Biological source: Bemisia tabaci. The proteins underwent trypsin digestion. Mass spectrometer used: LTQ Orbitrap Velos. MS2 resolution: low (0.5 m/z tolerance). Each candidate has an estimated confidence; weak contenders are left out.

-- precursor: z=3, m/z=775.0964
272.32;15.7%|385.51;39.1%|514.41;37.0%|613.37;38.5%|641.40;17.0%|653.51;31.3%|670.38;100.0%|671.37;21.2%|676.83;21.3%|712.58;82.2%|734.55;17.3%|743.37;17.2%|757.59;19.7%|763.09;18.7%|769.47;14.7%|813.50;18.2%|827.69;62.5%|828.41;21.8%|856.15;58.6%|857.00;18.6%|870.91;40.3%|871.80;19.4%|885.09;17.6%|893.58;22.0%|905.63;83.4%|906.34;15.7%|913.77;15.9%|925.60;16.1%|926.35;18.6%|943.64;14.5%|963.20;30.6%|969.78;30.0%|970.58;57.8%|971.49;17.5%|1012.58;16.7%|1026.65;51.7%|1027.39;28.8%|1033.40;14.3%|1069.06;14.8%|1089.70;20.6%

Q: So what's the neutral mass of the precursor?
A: Mass (neutral) 2322.267 Da, computed as (m/z − 1.00728) × 3.

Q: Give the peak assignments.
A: 670.38 = y6, 905.63 = y18++ or b19++, 712.58 = b15++, 827.69 = b17++, 856.15 = b18++, 1026.65 = b21++, 385.51 = y3, 613.37 = y5, 514.41 = y4 or b5, 963.20 = y19++, 969.78 = b10, 828.41 = y16++, 676.83 = b14++, 671.37 = y6 isotope, 641.40 = b13++, 1012.58 = y20++, 272.32 = y2, 1069.06 = y21++

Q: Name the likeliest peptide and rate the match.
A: SVLVDPGTTVLQAAAMVGVEIPR, 99%

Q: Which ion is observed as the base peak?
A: The signal at m/z 670.38 is annotated y6: the last 6 residues (GVEIPR), charge 1+.

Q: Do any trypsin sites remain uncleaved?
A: Missed cleavages: none.

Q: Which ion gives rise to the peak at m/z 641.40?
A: m/z 641.40 is identified as b13++, representing the first 13 residues (SVLVDPGTTVLQA), charge 2+.